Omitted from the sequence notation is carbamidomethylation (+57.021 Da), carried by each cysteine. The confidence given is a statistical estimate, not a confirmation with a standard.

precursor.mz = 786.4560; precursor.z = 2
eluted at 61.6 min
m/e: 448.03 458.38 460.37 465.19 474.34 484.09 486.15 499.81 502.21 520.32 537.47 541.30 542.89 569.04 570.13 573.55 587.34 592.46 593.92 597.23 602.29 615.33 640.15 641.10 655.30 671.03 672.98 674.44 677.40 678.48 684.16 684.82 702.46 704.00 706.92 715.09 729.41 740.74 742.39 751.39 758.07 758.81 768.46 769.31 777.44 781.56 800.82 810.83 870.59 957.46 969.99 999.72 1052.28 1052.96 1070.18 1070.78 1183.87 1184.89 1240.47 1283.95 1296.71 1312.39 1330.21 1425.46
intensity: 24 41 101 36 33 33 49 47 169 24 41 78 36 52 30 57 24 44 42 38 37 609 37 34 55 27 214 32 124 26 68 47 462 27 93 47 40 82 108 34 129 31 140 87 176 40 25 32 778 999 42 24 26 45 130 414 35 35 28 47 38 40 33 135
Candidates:
1. AFLGLLSPAELEALK, 99%
Mods: none
Formula: C74H122N16O21
Calculated monoisotopic mass: 1570.8970 Da
Precursor mass error: +0.3 ppm
Explained intensity: 61%
Bonds covered: 6 of 14
Order taken from the database: A1-F2, L3-G4, S7-E10, E12-K15
Matched peaks: 460.37 -> y4; 474.34 -> a5; 502.21 -> b5; 573.55 -> y5; 587.34 -> a6; 592.46 -> y11++; 615.33 -> b6; 674.44 -> a7; 677.40 -> y13++; 702.46 -> y6 or b7; 777.44 -> precursor-H2O++; 781.56 -> b8-H2O; 870.59 -> y8 or b9; 957.46 -> y9; 999.72 -> b10; 1070.78 -> y10; 1183.87 -> y11

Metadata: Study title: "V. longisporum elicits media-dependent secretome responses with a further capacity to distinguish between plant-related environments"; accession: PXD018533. Organism: Verticillium longisporum. Sample details: strain: Vl43; material: culture supernatant (exoproteome); medium: simulated xylem medium; time: 4 days in test medium after 4 days pre-culture. The peptides come from proteins digested with trypsin. Fragmentation was carried out by CID, with LTQ Orbitrap Velos as the instrument. Low-resolution MS/MS; allow 0.5 m/z on fragment masses.